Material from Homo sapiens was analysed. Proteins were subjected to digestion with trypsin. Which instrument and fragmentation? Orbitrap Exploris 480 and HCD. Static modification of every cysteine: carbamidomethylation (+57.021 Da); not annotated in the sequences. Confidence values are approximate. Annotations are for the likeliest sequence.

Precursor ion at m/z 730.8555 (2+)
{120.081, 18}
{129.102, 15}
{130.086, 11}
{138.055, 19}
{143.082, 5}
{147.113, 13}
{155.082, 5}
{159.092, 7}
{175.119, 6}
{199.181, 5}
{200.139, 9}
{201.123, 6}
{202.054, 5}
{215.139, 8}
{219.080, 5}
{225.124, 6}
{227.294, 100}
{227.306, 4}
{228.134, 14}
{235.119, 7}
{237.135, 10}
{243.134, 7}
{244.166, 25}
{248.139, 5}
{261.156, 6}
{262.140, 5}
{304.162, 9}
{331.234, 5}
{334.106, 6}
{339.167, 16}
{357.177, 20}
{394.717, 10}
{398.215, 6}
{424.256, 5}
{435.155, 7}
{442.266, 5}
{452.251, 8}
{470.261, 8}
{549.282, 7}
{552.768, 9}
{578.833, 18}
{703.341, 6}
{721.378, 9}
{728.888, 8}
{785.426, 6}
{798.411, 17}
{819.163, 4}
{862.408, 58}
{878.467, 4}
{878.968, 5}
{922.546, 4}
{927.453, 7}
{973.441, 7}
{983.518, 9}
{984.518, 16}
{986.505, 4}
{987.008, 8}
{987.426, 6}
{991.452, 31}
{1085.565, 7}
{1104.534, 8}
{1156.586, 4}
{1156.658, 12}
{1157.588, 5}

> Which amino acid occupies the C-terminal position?
R, that is, arginine.

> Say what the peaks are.
* 175.119 = y1
* 549.282 = y4
* 862.408 = y7
* 991.452 = y8
* 1104.534 = y9
* 552.768 = y9^2
* 243.134 = b2
* 357.177 = b3
* 470.261 = b4
* 798.411 = y7-64
* 927.453 = y8-64
* 973.441 = y8-18
* 225.124 = b2-18
* 339.167 = b3-18
* 452.251 = b4-18
* 215.139 = a2
* 442.266 = a4

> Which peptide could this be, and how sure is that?
ELNIEPTDLM[+15.9949]NR, almost certain
Probably mixed in: AM[+15.9949]DTWLNADPHNVVVLHNK [z=3] - y1 147.113, b2 219.080, y2 261.156, b3 334.106, y3 398.215, b4 435.155, y8 922.546, y10 1156.658